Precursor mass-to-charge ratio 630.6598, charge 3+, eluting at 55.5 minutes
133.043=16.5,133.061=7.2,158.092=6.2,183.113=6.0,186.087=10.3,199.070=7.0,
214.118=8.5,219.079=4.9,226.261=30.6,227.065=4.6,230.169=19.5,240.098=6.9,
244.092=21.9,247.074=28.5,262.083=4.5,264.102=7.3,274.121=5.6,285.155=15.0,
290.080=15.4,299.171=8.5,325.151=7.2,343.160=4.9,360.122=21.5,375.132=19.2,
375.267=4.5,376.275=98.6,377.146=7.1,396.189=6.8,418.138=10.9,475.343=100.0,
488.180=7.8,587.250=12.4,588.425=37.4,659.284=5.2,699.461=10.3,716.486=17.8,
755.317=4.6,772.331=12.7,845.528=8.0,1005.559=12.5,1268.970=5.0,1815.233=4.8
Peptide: [+42.0106]-AMDQVNALC[+57.0215]EQLVK[+229.1629]
Probability correct: 0.99
Modifications: acetylation on the N-terminus, carbamidomethylation on C9 and a TMT 6/10/11-plex tag on K14; Theoretical neutral mass: 1888.9590 Da; Error: -0.7 ppm; Share of listed intensity explained: 82%; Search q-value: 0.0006; Source protein: Exportin-5 (XPO5, Q9HAV4); Organism: Homo sapiens
Fragment matches: 133.043: Imm-C(cam); 158.092: internal NA-CO; 186.087: internal NA; 214.118: internal VN; 219.079: internal MD-CO; 230.169: cleaved tag; 244.092: internal DQ; 247.074: internal MD; 262.083: internal C[+57.0215]E-CO; 274.121: internal LC[+57.0215]; 285.155: internal VNA; 290.080: internal C[+57.0215]E; 299.171: internal NAL; 343.160: internal DQV; 360.122: b3; 375.132: internal MDQ; 376.275: y1; 418.138: internal C[+57.0215]EQ; 475.343: y2; 488.180: b4; 587.250: b5; 588.425: y3; 699.461: y4-NH3; 716.486: y4; 772.331: b7; 845.528: y5; 1005.559: y6

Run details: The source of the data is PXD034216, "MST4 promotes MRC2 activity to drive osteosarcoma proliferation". The biological source of the sample is Homo sapiens. Proteins were digested with trypsin. The measurements used Orbitrap Fusion as the mass spectrometer and HCD for fragmentation.